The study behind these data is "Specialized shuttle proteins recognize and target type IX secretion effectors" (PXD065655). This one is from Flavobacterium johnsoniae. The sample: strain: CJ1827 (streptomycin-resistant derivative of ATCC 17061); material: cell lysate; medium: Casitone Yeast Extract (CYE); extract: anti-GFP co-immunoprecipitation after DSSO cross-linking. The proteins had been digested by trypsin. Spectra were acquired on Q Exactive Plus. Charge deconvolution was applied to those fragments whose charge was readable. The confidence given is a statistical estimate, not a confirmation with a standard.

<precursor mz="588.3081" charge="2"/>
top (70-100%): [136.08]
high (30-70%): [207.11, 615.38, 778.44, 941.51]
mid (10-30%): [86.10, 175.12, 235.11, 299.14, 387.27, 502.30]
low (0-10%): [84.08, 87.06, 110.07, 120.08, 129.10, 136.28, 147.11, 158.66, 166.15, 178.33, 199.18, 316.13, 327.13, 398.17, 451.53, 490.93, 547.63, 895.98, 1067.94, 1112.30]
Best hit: AYYYLDLVR 0.99
Calculated monoisotopic mass: 1174.6023 Da | Precursor mass error: -0.5 ppm | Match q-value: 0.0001 | Measured neutral mass: 1174.602 Da | Residues the ladder does not order: A1-Y2, L7-V8
Marked peaks: y1 +R 175.12, y3 +LV 387.27, y4 +D 502.30, y5 +L 615.38, y6 +Y 778.44, y7 +Y 941.51, b2 +AY 235.11, b3 +Y 398.17, a2 207.11, int(YY-CO) 299.14, int(YY) 327.13, imm. L/I 86.10, imm. Y 136.08